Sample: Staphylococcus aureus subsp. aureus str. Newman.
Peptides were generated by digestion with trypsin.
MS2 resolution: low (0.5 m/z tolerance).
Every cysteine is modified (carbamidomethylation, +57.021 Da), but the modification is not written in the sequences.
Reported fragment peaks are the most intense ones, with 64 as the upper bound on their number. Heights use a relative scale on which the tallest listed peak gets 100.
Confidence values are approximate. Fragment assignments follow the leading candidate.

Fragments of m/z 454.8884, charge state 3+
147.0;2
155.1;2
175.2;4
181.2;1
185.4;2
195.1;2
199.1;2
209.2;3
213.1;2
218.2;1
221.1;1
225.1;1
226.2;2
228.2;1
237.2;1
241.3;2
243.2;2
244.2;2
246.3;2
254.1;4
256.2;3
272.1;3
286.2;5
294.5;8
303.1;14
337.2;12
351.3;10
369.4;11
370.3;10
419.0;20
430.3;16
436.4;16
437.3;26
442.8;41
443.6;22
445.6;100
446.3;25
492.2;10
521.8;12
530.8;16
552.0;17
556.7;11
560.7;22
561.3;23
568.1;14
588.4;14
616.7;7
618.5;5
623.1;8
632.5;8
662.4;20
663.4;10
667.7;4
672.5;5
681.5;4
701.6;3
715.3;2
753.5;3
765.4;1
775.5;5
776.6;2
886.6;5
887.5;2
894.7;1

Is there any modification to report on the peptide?
No reportable modification.

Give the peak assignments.
175.2 y1, 303.1 y2, 561.3 y4, 662.4 y5, 775.5 y6, 492.2 y8++, 560.7 y9++, 588.4 b6, 294.5 b6++, 701.6 b7, 351.3 b7++, 530.8 b10++, 552.0 y9-H2O++, 521.8 b10-H2O++, 663.4 y5 iso1, 776.6 y6 iso1

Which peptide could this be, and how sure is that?
GGQHAHLTEEQR, 99%

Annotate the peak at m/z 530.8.
The m/z 530.8 peak is b10++, meaning the first 10 residues (GGQHAHLTEE), charge 2+.

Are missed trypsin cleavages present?
No missed sites.